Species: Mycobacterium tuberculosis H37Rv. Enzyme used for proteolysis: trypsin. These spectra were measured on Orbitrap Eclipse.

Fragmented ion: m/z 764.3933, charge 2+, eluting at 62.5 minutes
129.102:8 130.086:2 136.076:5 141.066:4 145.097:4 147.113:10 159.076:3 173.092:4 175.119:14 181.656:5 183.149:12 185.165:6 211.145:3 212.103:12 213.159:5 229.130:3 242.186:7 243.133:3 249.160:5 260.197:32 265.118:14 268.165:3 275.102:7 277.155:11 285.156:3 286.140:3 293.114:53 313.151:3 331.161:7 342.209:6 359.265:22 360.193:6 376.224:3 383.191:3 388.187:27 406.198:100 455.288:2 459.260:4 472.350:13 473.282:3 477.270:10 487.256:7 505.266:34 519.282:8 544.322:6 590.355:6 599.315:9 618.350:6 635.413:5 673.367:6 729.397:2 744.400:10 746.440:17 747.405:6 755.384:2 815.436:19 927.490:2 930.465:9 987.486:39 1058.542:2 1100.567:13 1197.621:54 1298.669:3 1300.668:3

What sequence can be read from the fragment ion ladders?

Precursor record: m/z 764.3933 | charge 2+ | neutral mass 1526.772 Da.

y ladder (C-terminus first), start = water + proton (19.018):
y1 175.119: +156.101 = R
y 473.282: +298.163 = a gap, left open
y 544.322: +71.040 = A
y 673.367: +129.045 = E
y 744.400: +71.033 = A
y 815.436: +71.036 = A
y 930.465: +115.029 = D
y 987.486: +57.021 = G
y 1100.567: +113.081 = L/I
y 1197.621: +97.054 = P
y 1298.669: +101.048 = T
Step from the last y ion to MH+: 229.11 = a gap consistent with Q + T

Beginning at a proton (1.007), read the b ions from the N-terminus:
b2 159.076: +158.069 = a gap consistent with A + S, or G + T
b4 331.161: +172.085 = a gap consistent with A + T

Joining the ladders at b 159.076 and y 1298.669: 71.04 = A

Reading, N- to C-terminus: [158.069 Da]ATPLGDAAEA[298.163 Da]R (unresolved stretches are given as masses). L = Leu or Ile.

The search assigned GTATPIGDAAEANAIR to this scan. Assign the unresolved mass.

158.069: GT, 158.069 by calculation
298.163: NAI, 298.164 by calculation
Its calculated mass is 1526.769 Da, and the precursor gives 1526.772.

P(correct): 99%
Assigned peaks:
  141.066 b2-18
  159.076 b2
  175.119 y1
  212.103 b3-18
  268.165 int(PIG)
  286.140 int(IGD)
  313.151 b4-18
  331.161 b4
  383.191 int(PIGD)
  473.282 y4
  544.322 y5
  599.315 y12^2
  673.367 y6
  744.400 y7
  755.384 precursor-18^2
  815.436 y8
  930.465 y9
  987.486 y10
  1100.567 y11
  1197.621 y12
  1298.669 y13